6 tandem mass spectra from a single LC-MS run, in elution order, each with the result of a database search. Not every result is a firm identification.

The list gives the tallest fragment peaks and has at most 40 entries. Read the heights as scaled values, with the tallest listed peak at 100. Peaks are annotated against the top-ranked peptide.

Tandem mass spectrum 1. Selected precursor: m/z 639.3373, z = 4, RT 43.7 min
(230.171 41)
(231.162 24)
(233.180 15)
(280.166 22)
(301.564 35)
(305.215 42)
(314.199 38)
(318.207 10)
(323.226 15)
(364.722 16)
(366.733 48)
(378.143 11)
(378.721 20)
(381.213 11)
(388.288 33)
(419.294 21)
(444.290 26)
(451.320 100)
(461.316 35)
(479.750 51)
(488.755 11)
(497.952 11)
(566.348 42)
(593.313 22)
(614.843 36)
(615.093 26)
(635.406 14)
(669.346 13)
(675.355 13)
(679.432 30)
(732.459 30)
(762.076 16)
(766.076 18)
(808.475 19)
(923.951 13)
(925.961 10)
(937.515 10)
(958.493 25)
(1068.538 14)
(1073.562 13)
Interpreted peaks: {"y1": 451.320, "y2": 566.348, "y3": 679.432, "y4": 808.475, "y5": 937.515, "b1": 461.316, "b1++": 231.162, "b3-H3PO4++": 314.199, "b4-H3PO4++": 378.721, "b6-H3PO4": 958.493, "b6-H3PO4++": 479.750, "parent-H3PO4++++": 614.843, "whole tag": 305.215, "parent-H3PO4++++ M+1": 615.093}
Peptide candidates:
#1 (+304.21)-RPS(+79.97)ESDK(+304.21)EEELDK(+304.21) (confidence 0.98)
Modified residues: a TMTpro tag on the N-terminus, phosphorylation on S3, a TMTpro tag on K7 and a TMTpro tag on K13 | Elemental formula: C87[13C]21H180N21[15N]6O40P | Theoretical neutral mass: 2553.3145 Da | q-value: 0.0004 | Protein match: A-kinase anchor protein 12 (Akap12, Q9WTQ5) | Residues: 611-623

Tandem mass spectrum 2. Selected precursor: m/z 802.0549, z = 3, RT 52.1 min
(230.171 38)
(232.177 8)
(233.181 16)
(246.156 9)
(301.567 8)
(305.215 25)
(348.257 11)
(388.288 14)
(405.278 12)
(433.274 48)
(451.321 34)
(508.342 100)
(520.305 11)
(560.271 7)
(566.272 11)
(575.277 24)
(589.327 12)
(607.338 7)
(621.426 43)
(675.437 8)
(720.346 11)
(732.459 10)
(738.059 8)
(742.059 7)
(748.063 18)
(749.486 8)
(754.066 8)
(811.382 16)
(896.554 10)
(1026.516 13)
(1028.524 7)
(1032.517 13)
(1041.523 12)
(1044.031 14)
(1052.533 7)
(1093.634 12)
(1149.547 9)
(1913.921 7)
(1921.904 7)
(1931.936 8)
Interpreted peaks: {"y1": 451.321, "y2": 508.342, "y3": 621.426, "y4": 749.486, "y5": 896.554, "b1": 433.274, "b2": 520.305, "b3": 607.338, "y4-NH3": 732.459, "y7-CH4SO": 1093.634, "b3-H2O": 589.327, "b8-H3PO4": 1149.547, "b8-H3PO4++": 575.277, "a1": 405.278, "whole tag": 305.215}
Peptide candidates:
#1 (+304.21)-QSSS(+79.97)SRDDNM(+15.99)FQIGK(+304.21) (confidence 0.50)
#2 (+304.21)-QSSSS(+79.97)RDDNM(+15.99)FQIGK(+304.21) (confidence 0.45)
The doubt is over which residue is modified.
Protein match: Activated RNA polymerase II transcriptional coactivator p15 (Sub1, P11031) | Residues: 54-68

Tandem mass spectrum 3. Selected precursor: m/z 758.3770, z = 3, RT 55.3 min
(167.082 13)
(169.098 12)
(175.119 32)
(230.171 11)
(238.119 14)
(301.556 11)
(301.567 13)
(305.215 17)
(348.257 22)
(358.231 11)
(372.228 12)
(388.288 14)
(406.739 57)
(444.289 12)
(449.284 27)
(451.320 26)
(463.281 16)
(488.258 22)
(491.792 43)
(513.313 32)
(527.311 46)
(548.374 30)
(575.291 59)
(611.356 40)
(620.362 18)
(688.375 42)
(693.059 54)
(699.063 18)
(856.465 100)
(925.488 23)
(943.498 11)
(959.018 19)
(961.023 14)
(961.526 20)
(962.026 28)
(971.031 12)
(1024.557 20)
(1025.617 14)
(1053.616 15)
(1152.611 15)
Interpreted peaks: {"y1": 175.119, "y5": 488.258, "y6": 575.291, "y7": 688.375, "y9": 856.465, "b5++": 372.228, "y10-H3PO4": 925.488, "y11-H3PO4": 1024.557, "y13-H3PO4": 1152.611, "b6-H3PO4++": 406.739, "b7-H3PO4++": 463.281, "b8-H3PO4++": 491.792, "b9-H3PO4": 1053.616, "b9-H3PO4++": 527.311, "internal PA": 169.098, "whole tag": 305.215}
Peptide candidates:
#1 (+304.21)-RPAGGS(+79.97)LGAVS(+79.97)PALSGGQAR (confidence 0.99)
Modified residues: a TMTpro tag on the N-terminus, phosphorylation on S6 and phosphorylation on S11 | Elemental formula: C83[13C]7H156N28[15N]2O34P2 | Theoretical neutral mass: 2272.1051 Da | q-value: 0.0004 | Protein match: Ras-related protein Rab-12 (Rab12, P35283) | Residues: 10-29

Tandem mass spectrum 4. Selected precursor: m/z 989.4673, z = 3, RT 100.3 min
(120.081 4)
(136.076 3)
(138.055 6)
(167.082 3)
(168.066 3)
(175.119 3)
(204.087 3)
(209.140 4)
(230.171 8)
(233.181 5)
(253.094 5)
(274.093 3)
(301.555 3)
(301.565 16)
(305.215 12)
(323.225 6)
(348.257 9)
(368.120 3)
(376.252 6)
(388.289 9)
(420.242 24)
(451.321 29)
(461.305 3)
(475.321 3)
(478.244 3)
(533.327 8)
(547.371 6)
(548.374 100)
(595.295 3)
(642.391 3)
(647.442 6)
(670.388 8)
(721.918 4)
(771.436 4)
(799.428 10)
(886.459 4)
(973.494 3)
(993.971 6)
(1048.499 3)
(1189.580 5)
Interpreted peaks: {"y1": 451.321, "y2": 548.374, "y3": 647.442, "b1": 420.242, "b2": 533.327, "b3": 670.388, "b4": 799.428, "b5": 886.459, "b6": 973.494, "b6-H2O++": 478.244, "b8-H3PO4": 1189.580, "b8-H3PO4++": 595.295, "a3": 642.391, "a4": 771.436, "internal DH": 253.094, "internal S(+79.97)LS": 368.120, "immonium F": 120.081, "whole tag": 305.215}
Peptide candidates:
#1 (+304.21)-DLHESSFS(+79.97)LSGS(+79.97)QIDDHVPK(+304.21) (confidence 0.40)
#2 (+304.21)-DLHESSFS(+79.97)LS(+79.97)GSQIDDHVPK(+304.21) (confidence 0.35)
#3 (+304.21)-DLHESS(+79.97)FSLSGS(+79.97)QIDDHVPK(+304.21) (confidence 0.10)
#4 (+304.21)-DLHESS(+79.97)FSLS(+79.97)GSQIDDHVPK(+304.21) (confidence 0.10)
The doubt is over which residue is modified.
Protein match: Dihydropyrimidinase-related protein 5 (Dpysl5, Q9EQF6) | Residues: 527-546

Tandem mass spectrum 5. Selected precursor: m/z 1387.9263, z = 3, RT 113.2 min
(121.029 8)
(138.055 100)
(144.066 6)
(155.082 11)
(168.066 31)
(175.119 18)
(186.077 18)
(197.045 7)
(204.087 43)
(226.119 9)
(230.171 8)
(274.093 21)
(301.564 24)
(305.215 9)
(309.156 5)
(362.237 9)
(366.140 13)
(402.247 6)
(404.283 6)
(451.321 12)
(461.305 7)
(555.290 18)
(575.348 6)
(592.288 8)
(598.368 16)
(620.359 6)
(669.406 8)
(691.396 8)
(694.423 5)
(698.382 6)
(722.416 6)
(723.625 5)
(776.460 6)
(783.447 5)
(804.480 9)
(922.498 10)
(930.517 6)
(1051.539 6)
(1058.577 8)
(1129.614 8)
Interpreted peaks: {"y1": 175.119, "y5": 592.288, "b1": 404.283, "b3": 620.359, "b4": 691.396, "b5": 804.480, "whole tag": 305.215}
Peptide candidates:
#1 (+304.21)-VTDALPEPEPAGAM(+15.99)AAS(+79.97)EEGEEEEDEEDLEAMQSR (confidence 0.50)
#2 (+304.21)-VTDALPEPEPAGAM(+15.99)AASEEGEEEEDEEDLEAMQS(+79.97)R (confidence 0.05)
#3 something else (confidence 0.45)
The doubt is over which residue is modified.

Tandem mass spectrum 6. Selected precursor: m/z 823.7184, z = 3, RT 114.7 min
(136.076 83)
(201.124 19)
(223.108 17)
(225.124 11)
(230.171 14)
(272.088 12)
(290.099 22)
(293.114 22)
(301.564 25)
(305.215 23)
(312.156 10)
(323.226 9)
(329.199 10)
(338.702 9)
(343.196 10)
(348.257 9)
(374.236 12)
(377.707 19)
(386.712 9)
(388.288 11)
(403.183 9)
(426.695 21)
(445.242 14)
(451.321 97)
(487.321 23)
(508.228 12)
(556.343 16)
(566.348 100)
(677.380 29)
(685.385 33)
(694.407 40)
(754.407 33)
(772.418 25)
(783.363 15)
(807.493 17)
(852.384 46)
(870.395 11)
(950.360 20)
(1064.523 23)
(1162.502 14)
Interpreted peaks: {"y1": 451.321, "y2": 566.348, "y3": 694.407, "y4": 807.493, "y3-NH3": 677.380, "y3-H2O++": 338.702, "b2-H3PO4": 487.321, "b4-H3PO4": 783.363, "b5-H3PO4": 870.395, "b5-H2O": 950.360, "b7-H3PO4": 1162.502, "internal LS": 201.124, "internal SSD-H2O": 272.088, "internal SSD": 290.099, "internal YE": 293.114, "internal LSSD": 403.183, "immonium Y": 136.076, "whole tag": 305.215}
Peptide candidates:
#1 (+304.21)-S(+79.97)LS(+79.97)ESYELSSDLQDK(+304.21) (confidence 0.95)
Modified residues: a TMTpro tag on the N-terminus, phosphorylation on S1, phosphorylation on S3 and a TMTpro tag on K15 | Elemental formula: C87[13C]14H165N19[15N]4O43P2 | Theoretical neutral mass: 2468.1258 Da | Protein match: IQ motif and SEC7 domain-containing protein 1 (Iqsec1, Q8R0S2) | Residues: 104-118

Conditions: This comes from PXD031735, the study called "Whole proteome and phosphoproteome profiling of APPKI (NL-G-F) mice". Species sampled: Mus musculus. Brain proteome and phosphoproteome of APP knock-in (NL-G-F) mice were profiled with TMT labelling and compared with wild type controls to understand molecular changes in amyloid pathology. Conditions of this sample: material: brain. Protease used: trypsin. Which instrument and fragmentation? Q Exactive HF and HCD.